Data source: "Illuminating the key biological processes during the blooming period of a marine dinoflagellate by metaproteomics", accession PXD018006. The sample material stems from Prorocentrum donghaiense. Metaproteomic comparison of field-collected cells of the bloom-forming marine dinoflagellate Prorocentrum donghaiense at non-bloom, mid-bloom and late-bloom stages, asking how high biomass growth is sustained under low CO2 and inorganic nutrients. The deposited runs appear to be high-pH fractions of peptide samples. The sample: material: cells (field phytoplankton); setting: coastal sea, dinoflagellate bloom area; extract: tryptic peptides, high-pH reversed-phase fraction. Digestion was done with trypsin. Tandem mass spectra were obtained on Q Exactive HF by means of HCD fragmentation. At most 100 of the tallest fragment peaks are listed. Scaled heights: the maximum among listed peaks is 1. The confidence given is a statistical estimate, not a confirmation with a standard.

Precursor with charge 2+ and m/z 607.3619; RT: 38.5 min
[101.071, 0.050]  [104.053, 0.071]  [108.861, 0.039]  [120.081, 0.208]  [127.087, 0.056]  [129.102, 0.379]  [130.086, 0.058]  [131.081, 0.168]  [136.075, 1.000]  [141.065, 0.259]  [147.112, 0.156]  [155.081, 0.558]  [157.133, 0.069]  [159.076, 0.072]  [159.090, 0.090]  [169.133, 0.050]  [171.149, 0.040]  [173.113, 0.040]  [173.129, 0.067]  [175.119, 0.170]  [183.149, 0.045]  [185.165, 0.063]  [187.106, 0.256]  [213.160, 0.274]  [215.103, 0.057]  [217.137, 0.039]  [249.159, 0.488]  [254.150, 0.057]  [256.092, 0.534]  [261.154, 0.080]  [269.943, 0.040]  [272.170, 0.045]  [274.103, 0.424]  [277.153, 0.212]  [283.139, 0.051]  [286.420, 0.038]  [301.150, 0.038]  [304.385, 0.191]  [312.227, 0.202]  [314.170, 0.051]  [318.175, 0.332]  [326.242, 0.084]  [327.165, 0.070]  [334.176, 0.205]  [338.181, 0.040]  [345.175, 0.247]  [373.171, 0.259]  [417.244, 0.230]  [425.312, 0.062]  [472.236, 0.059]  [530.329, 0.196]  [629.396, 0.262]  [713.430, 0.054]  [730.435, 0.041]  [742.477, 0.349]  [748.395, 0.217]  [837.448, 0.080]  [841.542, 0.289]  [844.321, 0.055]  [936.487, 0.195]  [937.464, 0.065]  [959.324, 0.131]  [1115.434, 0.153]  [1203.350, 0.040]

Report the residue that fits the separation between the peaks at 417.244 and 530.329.
Gap: 113.085 | Match: leucine or isoleucine (L/I) | Residue mass: 113.084

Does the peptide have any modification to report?
Negative.

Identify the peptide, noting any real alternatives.
GTDVVIVLVGNK
Conf.: 99%

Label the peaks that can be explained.
147.112 → y1
261.154 → y2
318.175 → y3
417.244 → y4
530.329 → y5
629.396 → y6
742.477 → y7
841.542 → y8
159.076 → b2
274.103 → b3
373.171 → b4
472.236 → b5
129.102 → y1-H2O
130.086 → y1-NH3
301.150 → y3-NH3
141.065 → b2-H2O
256.092 → b3-H2O
131.081 → a2
345.175 → a4
312.227 → internal VVI
314.170 → internal DVV
326.242 → internal IVL
425.312 → internal VIVL

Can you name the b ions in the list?
b2, b3, b4 and b5.